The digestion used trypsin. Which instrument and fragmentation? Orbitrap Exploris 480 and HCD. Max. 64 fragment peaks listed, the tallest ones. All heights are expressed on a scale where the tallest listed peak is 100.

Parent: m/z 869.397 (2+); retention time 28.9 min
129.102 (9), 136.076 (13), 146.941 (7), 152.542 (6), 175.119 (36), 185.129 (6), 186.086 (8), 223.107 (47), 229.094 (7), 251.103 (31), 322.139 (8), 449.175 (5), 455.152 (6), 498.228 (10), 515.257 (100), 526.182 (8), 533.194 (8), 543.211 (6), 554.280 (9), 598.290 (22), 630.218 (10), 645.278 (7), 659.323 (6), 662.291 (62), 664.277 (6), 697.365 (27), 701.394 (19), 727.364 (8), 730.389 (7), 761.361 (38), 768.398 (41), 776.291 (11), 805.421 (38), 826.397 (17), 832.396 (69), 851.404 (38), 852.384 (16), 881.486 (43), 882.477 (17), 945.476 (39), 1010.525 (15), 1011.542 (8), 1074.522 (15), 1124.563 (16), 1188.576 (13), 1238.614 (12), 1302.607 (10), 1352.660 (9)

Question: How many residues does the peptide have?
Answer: It contains 15 residues.

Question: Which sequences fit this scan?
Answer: SYANNNELAVM[Oxidation]PQDR - 0.99

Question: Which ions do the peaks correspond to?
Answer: 515.257 = y4+ | 832.396 = y7+ | 662.291 = y5+ | 223.107 = a2+ | 881.486 = y8-CH4SO+ | 768.398 = y7-CH4SO+ | 945.476 = y8+ | 761.361 = y6+ | 175.119 = y1+ | 251.103 = b2+ | 697.365 = y6-CH4SO+ | 598.290 = y5-CH4SO+ | 1124.563 = y10-CH4SO+ | 1010.525 = y9-CH4SO+ | 1074.522 = y9+ | 136.076 = imm. Y | 1188.576 = y10+ | 1238.614 = y11-CH4SO+ | 776.291 = b7-NH3+ | 498.228 = y4-NH3+ | 1302.607 = y11+ | 1352.660 = y12-CH4SO+ | 322.139 = b3+ | 533.194 = b5-NH3+ | 186.086 = AN internal | 229.094 = NN internal | 185.129 = LA internal

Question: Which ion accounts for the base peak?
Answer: m/z: 515.257 | Ion: y4+ | Description: the last 4 residues (PQDR), charge 1+

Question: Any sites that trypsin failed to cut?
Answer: No missed cleavages.

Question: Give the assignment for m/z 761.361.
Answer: You are looking at y6+ at m/z 761.361, which corresponds to the last 6 residues (VMPQDR), charge 1+.